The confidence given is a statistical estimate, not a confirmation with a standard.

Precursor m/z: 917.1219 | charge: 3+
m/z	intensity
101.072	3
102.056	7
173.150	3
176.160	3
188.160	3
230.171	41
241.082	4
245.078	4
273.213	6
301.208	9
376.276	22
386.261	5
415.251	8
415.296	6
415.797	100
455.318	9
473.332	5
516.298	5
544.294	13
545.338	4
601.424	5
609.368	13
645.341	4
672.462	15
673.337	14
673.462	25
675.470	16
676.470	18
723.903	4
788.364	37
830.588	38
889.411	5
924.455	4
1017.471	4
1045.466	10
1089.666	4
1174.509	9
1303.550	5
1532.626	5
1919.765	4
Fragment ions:
376.276 y1+
830.588 y3+
415.797 y3++
1089.666 y6+
545.338 y6++
609.368 y8++
723.903 y11++
301.208 b1+
415.251 b2+
544.294 b3+
673.337 b4+
788.364 b5+
1045.466 b7+
1174.509 b8+
1303.550 b9+
1532.626 b12+
1919.765 b17+
273.213 a1+
516.298 a3+
645.341 a4+
1017.471 a7+
245.078 int ED
455.318 int PK(tmt)
101.072 imm. Q
102.056 imm. E
230.171 intact tag
Peptide matches:
#1 (tmt)-ANEEDEQEEGGDGASGDPK(tmt)K(tmt) (very high, 99%)
Theoretical neutral mass: 2748.3295 Da
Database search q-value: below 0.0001
Protein's organism: Mus musculus
Precursor neutral mass: 2748.344 Da
Residues the ladder does not order: E6-Q7, G10-D12, G13-A14, S15-D17, P18-K19

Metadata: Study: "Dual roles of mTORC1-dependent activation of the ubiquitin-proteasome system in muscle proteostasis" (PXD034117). The sample was taken from Mus musculus. enzyme=trypsin. Instrument used: Q Exactive HF.